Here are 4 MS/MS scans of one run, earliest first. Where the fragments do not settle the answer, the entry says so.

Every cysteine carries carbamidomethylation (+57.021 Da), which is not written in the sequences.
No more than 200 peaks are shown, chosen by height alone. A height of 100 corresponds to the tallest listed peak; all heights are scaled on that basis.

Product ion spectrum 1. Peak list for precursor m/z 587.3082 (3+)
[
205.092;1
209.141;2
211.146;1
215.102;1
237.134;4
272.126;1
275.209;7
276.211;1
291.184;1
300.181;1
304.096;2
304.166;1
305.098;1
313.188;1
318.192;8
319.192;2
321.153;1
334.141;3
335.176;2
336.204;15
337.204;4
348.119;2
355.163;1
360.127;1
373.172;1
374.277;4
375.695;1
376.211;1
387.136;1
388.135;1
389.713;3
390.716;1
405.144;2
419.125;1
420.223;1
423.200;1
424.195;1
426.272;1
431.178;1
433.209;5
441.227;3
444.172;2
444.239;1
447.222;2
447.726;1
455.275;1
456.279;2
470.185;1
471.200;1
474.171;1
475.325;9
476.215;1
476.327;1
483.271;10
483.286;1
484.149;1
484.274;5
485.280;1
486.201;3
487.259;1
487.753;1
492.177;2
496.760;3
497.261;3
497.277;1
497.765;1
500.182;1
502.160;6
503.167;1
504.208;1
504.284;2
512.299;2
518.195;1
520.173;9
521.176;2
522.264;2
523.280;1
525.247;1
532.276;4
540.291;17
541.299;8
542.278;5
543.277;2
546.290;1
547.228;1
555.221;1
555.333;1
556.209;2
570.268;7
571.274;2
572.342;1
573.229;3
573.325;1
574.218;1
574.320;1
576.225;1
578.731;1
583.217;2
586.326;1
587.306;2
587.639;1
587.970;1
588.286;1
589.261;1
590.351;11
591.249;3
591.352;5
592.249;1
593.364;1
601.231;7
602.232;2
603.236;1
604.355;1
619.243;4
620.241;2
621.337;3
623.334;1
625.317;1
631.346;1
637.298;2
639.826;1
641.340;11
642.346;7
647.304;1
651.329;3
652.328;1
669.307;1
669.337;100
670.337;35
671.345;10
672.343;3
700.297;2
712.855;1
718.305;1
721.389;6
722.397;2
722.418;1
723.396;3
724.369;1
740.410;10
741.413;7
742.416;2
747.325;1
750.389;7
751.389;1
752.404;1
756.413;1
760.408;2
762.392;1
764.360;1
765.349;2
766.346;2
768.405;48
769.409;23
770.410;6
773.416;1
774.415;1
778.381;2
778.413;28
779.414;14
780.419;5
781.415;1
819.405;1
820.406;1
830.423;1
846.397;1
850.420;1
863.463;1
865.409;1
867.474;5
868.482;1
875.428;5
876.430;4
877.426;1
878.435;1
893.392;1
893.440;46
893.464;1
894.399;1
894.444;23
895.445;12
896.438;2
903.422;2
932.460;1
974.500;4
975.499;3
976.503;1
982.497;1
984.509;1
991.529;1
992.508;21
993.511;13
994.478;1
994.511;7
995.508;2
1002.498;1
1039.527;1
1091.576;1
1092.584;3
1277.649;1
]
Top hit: HVVFGEVVDGMDTVKK (0.75)
Marked peaks:
m/z 209.14: a2
m/z 215.10: internal VD
m/z 237.13: b2
m/z 272.13: internal VDG
m/z 275.21: y2
m/z 276.21: y2 M+1
m/z 304.10: internal DGM
m/z 304.17: internal VFG
m/z 305.10: internal DGM M+1
m/z 318.19: b3-18
m/z 319.19: b3-18 M+1
m/z 334.14: internal FGE
m/z 335.18: b6(2+)
m/z 336.20: b3
m/z 337.20: b3 M+1
m/z 374.28: y3
m/z 375.70: b7-18(2+)
m/z 389.71: y7(2+)
m/z 405.14: internal GMDT
m/z 419.13: internal DGMD
m/z 433.21: internal VFGE
m/z 447.22: y8(2+)
m/z 447.73: y8(2+) M+1
m/z 455.28: a4
m/z 475.33: y4
m/z 476.33: y4 M+1
m/z 483.27: b4
m/z 484.27: b4 M+1
m/z 485.28: b4 M+2
m/z 487.75: y9-18(2+)
m/z 496.76: y9(2+)
m/z 497.26: y9(2+) M+1
m/z 497.77: y9(2+) M+2
m/z 512.30: a5
m/z 540.29: b5
m/z 541.30: b5 M+1
m/z 546.29: y10(2+)
m/z 572.34: y5-18
m/z 573.33: y5-17
m/z 587.31: precursor(3+)
m/z 587.64: precursor(3+) M+1
m/z 587.97: precursor(3+) M+2
m/z 590.35: y5
m/z 591.35: y5 M+1
m/z 641.34: a6
m/z 642.35: a6 M+1
m/z 651.33: b6-18
m/z 652.33: b6-18 M+1
m/z 669.34: b6
m/z 670.34: b6 M+1
m/z 671.35: b6 M+2
m/z 672.34: b6 M+3
m/z 712.86: y13(2+)
m/z 721.39: y6
m/z 722.40: y6 M+1
m/z 740.41: a7
m/z 741.41: a7 M+1
m/z 742.42: a7 M+2
m/z 750.39: b7-18
m/z 751.39: b7-18 M+1
m/z 760.41: y7-18
m/z 762.39: y14(2+)
m/z 768.41: b7
m/z 769.41: b7 M+1
m/z 770.41: b7 M+2
m/z 778.41: y7
m/z 779.41: y7 M+1
m/z 780.42: y7 M+2
m/z 781.42: y7 M+3
m/z 867.47: b8
m/z 868.48: b8 M+1
m/z 875.43: y8-18
m/z 876.43: y8-18 M+1
m/z 877.43: y8-18 M+2
m/z 893.44: y8
m/z 894.44: y8 M+1
m/z 895.45: y8 M+2
m/z 974.50: y9-18
m/z 975.50: y9-18 M+1
m/z 976.50: y9-18 M+2
m/z 982.50: b9
m/z 992.51: y9
m/z 993.51: y9 M+1
m/z 994.51: y9 M+2
m/z 995.51: y9 M+3
m/z 1039.53: b10
m/z 1091.58: y10
m/z 1277.65: y12

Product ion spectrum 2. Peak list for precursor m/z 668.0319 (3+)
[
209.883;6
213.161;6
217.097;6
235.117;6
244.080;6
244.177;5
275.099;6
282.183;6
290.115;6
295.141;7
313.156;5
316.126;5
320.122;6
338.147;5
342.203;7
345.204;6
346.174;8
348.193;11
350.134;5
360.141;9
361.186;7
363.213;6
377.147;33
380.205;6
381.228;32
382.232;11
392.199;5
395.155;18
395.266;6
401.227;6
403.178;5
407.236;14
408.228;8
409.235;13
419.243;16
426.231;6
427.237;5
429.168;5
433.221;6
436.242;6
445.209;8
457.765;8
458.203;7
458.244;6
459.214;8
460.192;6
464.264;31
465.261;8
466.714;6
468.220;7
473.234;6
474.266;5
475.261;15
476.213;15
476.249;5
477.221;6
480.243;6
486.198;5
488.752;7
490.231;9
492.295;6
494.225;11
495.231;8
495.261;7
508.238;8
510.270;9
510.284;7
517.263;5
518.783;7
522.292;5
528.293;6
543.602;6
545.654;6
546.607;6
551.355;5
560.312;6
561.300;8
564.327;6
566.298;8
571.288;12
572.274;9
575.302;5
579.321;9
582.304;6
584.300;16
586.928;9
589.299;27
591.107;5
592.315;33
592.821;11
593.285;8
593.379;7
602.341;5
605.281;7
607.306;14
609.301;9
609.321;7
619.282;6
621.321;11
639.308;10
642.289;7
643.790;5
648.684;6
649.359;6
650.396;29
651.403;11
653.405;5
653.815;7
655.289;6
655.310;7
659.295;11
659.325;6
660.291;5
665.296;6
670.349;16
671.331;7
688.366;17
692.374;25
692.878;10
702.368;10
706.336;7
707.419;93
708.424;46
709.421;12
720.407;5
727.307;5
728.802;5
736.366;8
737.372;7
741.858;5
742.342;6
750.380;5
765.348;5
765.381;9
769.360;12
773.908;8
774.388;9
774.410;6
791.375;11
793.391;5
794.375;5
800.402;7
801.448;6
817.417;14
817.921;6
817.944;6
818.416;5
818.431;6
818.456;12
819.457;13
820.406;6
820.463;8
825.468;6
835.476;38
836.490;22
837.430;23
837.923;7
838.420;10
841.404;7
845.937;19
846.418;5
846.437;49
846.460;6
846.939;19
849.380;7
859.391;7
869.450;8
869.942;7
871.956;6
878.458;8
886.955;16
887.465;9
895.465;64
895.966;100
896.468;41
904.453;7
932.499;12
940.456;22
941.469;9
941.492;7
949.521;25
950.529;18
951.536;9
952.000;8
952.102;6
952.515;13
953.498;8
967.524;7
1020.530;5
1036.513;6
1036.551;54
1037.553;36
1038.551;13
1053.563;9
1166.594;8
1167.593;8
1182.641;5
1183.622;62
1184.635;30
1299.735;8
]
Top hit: VLVGSYSIFSNQGGLVHPK (0.75)
Marked peaks:
m/z 213.16: b2
m/z 235.12: internal HP
m/z 348.19: internal SIF
m/z 363.21: y3-18
m/z 381.23: y3
m/z 382.23: y3 M+1
m/z 395.16: internal GSYS
m/z 475.26: y9(2+)
m/z 510.27: y10-17(2+)
m/z 518.78: y10(2+)
m/z 592.32: y11(2+)
m/z 592.82: y11(2+) M+1
m/z 593.38: y5
m/z 650.40: y6
m/z 651.40: y6 M+1
m/z 688.37: b7-18
m/z 692.37: y13(2+)
m/z 692.88: y13(2+) M+1
m/z 707.42: y7
m/z 708.42: y7 M+1
m/z 709.42: y7 M+2
m/z 765.38: y14-17(2+)
m/z 773.91: y14(2+)
m/z 774.41: y14(2+) M+1
m/z 801.45: b8-18
m/z 817.42: y15(2+)
m/z 817.92: y15(2+) M+1
m/z 818.42: y15(2+) M+2
m/z 818.46: y8-17
m/z 819.46: b8
m/z 820.46: b8 M+1
m/z 835.48: y8
m/z 837.43: y16-17(2+)
m/z 845.94: y16(2+)
m/z 886.96: y17-17(2+)
m/z 887.47: y17-17(2+) M+1
m/z 895.47: y17(2+)
m/z 895.97: y17(2+) M+1
m/z 896.47: y17(2+) M+2
m/z 932.50: y9-17
m/z 949.52: y9
m/z 950.53: y9 M+1
m/z 951.54: y9 M+2
m/z 952.00: y18(2+)
m/z 1036.55: y10
m/z 1037.55: y10 M+1
m/z 1038.55: y10 M+2
m/z 1053.56: b10
m/z 1166.59: y11-17
m/z 1167.59: y11-17 M+1
m/z 1183.62: y11
m/z 1184.64: y11 M+1

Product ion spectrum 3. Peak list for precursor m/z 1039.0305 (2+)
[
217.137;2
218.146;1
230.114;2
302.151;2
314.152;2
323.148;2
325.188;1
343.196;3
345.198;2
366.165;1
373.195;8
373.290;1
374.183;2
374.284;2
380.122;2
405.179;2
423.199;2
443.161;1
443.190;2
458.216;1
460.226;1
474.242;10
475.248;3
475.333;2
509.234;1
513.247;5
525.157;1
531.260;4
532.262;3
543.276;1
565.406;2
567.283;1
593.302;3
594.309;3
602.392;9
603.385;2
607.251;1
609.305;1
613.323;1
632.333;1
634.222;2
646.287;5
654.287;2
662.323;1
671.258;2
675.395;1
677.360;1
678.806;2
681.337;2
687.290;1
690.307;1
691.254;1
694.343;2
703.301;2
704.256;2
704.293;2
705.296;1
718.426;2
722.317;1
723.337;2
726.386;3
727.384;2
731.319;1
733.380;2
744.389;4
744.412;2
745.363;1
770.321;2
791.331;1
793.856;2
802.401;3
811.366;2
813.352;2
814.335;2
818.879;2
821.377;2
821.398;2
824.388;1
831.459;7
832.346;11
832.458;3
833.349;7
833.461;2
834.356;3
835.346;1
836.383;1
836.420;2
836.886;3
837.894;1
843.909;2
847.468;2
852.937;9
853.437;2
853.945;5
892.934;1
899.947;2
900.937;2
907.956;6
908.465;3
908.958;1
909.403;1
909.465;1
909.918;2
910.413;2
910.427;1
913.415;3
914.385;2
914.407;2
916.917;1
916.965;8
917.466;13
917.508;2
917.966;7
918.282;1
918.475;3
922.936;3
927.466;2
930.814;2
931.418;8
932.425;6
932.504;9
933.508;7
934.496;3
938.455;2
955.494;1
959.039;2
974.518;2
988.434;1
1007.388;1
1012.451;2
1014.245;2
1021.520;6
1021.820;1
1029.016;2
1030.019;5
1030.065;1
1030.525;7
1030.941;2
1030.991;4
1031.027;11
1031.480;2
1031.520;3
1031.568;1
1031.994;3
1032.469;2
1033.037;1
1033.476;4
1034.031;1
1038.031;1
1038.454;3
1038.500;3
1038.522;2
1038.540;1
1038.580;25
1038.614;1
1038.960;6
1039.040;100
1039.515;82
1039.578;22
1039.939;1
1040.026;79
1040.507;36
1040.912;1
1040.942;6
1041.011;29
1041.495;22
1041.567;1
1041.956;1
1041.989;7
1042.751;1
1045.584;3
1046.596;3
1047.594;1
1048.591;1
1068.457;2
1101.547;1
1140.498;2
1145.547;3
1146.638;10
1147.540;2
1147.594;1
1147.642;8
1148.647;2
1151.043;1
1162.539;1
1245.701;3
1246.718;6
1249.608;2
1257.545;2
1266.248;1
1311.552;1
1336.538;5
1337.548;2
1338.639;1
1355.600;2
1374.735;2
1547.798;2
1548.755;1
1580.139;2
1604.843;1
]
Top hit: MIQTGN[Deamidated]GEVTITNDGATILK (0.99)
Marked peaks:
m/z 217.14: a2
m/z 230.11: internal QT
m/z 325.19: internal IQT-18
m/z 343.20: internal IQT
m/z 345.20: a3
m/z 373.20: b3
m/z 474.24: b4
m/z 475.25: b4 M+1
m/z 513.25: b5-18
m/z 531.26: b5
m/z 602.39: y6
m/z 646.29: b6
m/z 703.30: b7
m/z 802.40: y16(2+)
m/z 814.34: b8-18
m/z 831.46: y8
m/z 832.35: b8
m/z 832.46: y8 M+1
m/z 833.35: b8 M+1
m/z 833.46: y8 M+2
m/z 834.36: b8 M+2
m/z 852.94: y17(2+)
m/z 853.44: y17(2+) M+1
m/z 907.96: y18-18(2+)
m/z 908.47: y18-18(2+) M+1
m/z 913.42: b9-18
m/z 914.39: b9-17
m/z 916.97: y18(2+)
m/z 917.47: y18(2+) M+1
m/z 917.97: y18(2+) M+2
m/z 918.48: y18(2+) M+3
m/z 931.42: b9
m/z 932.43: b9 M+1
m/z 932.50: y9
m/z 933.51: y9 M+1
m/z 1030.02: precursor-18(2+)
m/z 1030.53: precursor-17(2+)
m/z 1031.03: precursor-17(2+) M+1
m/z 1032.47: b10
m/z 1045.58: y10
m/z 1046.60: y10 M+1
m/z 1047.59: y10 M+2
m/z 1048.59: y10 M+3
m/z 1145.55: b11
m/z 1146.64: y11
m/z 1147.64: y11 M+1
m/z 1148.65: y11 M+2
m/z 1245.70: y12
m/z 1374.74: y13

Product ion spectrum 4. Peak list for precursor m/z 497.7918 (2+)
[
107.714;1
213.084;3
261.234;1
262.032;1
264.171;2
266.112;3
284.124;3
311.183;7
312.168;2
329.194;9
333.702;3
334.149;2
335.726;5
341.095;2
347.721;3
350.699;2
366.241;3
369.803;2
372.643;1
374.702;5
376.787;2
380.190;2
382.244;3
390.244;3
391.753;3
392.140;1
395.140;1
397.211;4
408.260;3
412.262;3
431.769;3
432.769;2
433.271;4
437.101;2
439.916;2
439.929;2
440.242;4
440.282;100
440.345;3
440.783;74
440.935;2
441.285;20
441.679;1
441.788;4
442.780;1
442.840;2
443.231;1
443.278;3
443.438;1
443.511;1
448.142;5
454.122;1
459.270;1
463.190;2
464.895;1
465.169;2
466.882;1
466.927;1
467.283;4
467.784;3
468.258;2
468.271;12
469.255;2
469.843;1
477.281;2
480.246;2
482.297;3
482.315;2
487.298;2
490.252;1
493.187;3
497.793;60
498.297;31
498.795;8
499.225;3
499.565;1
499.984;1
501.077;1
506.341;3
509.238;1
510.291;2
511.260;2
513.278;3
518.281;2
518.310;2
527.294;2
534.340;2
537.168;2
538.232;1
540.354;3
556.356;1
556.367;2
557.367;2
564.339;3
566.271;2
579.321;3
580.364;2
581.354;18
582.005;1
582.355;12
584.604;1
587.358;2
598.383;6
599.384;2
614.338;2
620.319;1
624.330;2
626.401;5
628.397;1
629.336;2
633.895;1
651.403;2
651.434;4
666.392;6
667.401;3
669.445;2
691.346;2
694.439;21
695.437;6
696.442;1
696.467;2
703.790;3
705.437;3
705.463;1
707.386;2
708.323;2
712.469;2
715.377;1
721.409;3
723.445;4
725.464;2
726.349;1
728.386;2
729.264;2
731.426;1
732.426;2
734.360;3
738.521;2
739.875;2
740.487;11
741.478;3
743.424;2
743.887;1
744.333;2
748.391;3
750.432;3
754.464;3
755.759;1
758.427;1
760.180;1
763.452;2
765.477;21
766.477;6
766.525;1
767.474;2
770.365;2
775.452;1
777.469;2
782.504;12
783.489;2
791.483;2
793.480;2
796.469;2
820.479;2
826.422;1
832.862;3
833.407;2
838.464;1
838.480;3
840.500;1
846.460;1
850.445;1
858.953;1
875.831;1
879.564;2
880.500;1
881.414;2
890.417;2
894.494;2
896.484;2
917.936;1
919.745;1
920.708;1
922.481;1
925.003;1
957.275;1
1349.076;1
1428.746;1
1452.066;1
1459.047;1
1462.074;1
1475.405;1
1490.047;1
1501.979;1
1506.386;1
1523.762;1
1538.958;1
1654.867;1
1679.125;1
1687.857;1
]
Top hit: DPAILRPGR (0.55) or DPALIRPGR (0.20) or DPALLRPGR (0.20)
Marked peaks, taking the likeliest candidate:
m/z 213.08: b2
m/z 266.11: b3-18
m/z 284.12: b3
m/z 311.18: y3-18
m/z 312.17: y3-17
m/z 329.19: y3
m/z 333.70: b6(2+)
m/z 347.72: y6-17(2+)
m/z 391.75: y7(2+)
m/z 397.21: b4
m/z 431.77: y8-17(2+)
m/z 440.28: y8(2+)
m/z 440.78: y8(2+) M+1
m/z 441.29: y8(2+) M+2
m/z 441.79: y8(2+) M+3
m/z 467.28: y4-18
m/z 468.27: y4-17
m/z 482.30: a5
m/z 497.79: precursor(2+)
m/z 498.30: precursor(2+) M+1
m/z 498.80: precursor(2+) M+2
m/z 510.29: b5
m/z 581.35: y5-17
m/z 582.36: y5-17 M+1
m/z 598.38: y5
m/z 599.38: y5 M+1
m/z 666.39: b6
m/z 667.40: b6 M+1
m/z 694.44: y6-17
m/z 695.44: y6-17 M+1
m/z 696.44: y6-17 M+2
m/z 763.45: b7
m/z 765.48: y7-17
m/z 766.48: y7-17 M+1
m/z 767.47: y7-17 M+2
m/z 782.50: y7
m/z 820.48: b8
m/z 879.56: y8

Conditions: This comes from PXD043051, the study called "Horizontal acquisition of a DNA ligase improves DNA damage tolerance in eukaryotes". The sample was obtained from Adineta vaga. Sample details: material: whole animal soluble protein extract. Enzymatic digestion was performed using trypsin. MS instrument: timsTOF Pro.